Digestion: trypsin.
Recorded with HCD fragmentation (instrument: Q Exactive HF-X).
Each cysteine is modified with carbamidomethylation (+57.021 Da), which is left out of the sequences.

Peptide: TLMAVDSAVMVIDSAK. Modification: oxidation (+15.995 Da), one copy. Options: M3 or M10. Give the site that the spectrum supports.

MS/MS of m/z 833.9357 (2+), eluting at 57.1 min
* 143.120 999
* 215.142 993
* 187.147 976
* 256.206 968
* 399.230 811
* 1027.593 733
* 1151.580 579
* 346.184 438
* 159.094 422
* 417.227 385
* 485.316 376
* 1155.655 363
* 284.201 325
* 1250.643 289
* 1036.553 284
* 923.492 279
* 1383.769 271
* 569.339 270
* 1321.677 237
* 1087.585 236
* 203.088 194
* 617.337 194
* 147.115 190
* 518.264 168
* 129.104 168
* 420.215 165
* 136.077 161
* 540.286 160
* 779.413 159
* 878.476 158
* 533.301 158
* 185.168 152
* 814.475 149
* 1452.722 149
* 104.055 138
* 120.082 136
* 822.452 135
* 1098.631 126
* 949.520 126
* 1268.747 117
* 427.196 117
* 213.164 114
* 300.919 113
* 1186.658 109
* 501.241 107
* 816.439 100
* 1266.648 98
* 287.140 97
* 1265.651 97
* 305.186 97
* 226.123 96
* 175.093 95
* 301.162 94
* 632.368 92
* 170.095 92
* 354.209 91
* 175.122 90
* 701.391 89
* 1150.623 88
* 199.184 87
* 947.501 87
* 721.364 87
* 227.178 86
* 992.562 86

The modification is placed on M10, which gives TLMAVDSAVM(+15.99)VIDSAK. What is seen for b3 at 346.184, b4 at 417.227 and y11 at 1151.580 fits M10 and does not fit M3.

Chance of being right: 99%
Matched peaks: 147.115 y1 | 305.186 y3 | 420.215 y4 | 533.301 y5 | 632.368 y6 | 779.413 y7 | 878.476 y8 | 949.520 y9 | 1036.553 y10 | 1151.580 y11 | 1250.643 y12 | 1321.677 y13 | 1452.722 y14 | 215.142 b2 | 346.184 b3 | 417.227 b4 | 129.104 y1-H2O | 814.475 y8-CH4SO | 1087.585 y11-CH4SO | 187.147 a2 | 104.055 imm. M